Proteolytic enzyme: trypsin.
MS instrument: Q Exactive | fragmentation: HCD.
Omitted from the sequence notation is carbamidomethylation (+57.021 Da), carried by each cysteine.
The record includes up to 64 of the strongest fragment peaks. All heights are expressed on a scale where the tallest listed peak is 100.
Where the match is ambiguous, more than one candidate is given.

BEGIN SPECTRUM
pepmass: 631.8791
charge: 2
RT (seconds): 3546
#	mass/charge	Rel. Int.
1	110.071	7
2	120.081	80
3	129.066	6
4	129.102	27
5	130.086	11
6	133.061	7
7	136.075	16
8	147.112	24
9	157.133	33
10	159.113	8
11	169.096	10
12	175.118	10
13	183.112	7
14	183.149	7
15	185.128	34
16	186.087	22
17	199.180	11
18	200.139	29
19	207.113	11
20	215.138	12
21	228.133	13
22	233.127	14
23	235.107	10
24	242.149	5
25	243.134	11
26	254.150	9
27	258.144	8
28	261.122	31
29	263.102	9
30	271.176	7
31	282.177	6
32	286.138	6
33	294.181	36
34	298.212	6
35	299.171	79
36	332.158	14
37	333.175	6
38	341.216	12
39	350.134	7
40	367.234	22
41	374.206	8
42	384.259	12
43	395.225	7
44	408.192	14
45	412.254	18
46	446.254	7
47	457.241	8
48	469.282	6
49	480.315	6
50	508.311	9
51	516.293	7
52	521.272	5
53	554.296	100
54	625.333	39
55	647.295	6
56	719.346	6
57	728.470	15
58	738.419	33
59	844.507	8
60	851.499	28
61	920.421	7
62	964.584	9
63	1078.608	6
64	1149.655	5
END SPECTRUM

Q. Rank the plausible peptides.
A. IANLLLAPYFK (0.99)

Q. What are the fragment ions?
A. 554.296: y(4) | 120.081: F immonium | 299.171: b(3) | 625.333: y(5) | 294.181: y(2) | 185.128: b(2) | 738.419: y(6) | 157.133: a(2) | 261.122: internal PY | 200.139: internal NL-CO | 851.499: y(7) | 129.102: y(1)-H2O | 147.112: y(1) | 186.087: internal AN | 412.254: b(4) | 136.075: Y immonium | 408.192: internal PYF | 233.127: internal PY-CO | 332.158: internal APY | 228.133: internal NL | 384.259: a(4) | 341.216: internal NLL | 130.086: y(1)-NH3 | 169.096: internal AP | 508.311: b(5)-NH3 | 964.584: y(8) | 457.241: y(3) | 271.176: a(3) | 395.225: b(4)-NH3 | 298.212: internal LLA | 1149.655: y(10)

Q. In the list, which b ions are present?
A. b2, b3 and b4.